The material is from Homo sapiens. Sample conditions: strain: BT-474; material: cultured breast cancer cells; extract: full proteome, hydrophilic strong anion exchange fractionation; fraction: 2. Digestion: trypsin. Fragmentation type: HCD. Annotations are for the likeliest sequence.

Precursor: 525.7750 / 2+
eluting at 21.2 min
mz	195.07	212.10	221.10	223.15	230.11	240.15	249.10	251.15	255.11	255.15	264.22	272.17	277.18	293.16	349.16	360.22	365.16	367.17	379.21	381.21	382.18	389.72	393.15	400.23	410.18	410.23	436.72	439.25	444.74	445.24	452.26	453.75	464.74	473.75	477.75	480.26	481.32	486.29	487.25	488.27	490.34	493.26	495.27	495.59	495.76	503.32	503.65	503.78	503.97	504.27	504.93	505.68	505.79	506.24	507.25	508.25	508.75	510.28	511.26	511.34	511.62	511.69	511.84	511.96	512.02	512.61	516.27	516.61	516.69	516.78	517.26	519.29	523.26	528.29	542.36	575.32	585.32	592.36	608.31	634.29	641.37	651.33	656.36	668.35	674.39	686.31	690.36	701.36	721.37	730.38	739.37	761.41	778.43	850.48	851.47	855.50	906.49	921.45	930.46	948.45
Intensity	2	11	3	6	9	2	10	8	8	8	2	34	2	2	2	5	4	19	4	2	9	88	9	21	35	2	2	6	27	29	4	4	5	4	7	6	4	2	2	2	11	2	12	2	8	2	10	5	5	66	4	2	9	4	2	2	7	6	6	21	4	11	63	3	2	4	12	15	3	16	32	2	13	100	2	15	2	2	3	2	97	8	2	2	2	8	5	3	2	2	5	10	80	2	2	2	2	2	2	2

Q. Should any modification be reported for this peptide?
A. Yes. On the peptide: carbamylation on the N-terminus.

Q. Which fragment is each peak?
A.
y2+	272.17
y3+	400.23
y4+	528.29
y5+	641.37
y6+	778.43
y6++	389.72
y7+	906.49
y7++	453.75
b3+	410.18
b4+	523.26
y2-NH3+	255.15
y4-NH3+	511.26
y6-NH3+	761.41
y6-NH3++	381.21
y7-NH3++	445.24
b2-H2O+	255.11
b3-NH3+	393.15
b4-NH3+	506.24
b5-NH3+	634.29
a3+	382.18
a4+	495.27
prec-NH3++	517.26
int. HI-CO	223.15
int. HI	251.15
int. QHI	379.21

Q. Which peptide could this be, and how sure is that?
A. (carb)-TQHIQQPR
Probability correct: 99%
Lower-ranked matches: nothing close

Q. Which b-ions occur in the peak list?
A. b3 and b4.

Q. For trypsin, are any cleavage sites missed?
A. There are none.

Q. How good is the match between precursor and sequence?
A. -1.1 ppm, based on a calculated m/z of 525.7756.

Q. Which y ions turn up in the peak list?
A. y2, y3, y4, y5, y6 and y7.